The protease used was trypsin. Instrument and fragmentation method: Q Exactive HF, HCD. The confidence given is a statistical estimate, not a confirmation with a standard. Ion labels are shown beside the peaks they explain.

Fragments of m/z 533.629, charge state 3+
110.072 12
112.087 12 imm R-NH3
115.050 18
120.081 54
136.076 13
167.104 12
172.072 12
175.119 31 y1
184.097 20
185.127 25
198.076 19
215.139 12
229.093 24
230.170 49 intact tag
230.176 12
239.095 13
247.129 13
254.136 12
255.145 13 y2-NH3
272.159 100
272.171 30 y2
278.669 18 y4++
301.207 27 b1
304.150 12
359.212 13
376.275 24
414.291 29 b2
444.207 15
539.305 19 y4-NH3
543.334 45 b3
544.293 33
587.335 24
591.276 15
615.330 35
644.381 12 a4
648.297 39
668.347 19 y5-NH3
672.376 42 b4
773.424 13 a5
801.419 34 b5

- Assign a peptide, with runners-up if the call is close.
  [+229.1629]-ALEEELEQRPR, 0.99

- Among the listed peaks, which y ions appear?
  y1, y2 and y4.

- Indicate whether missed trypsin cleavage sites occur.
  Missed cleavages: none.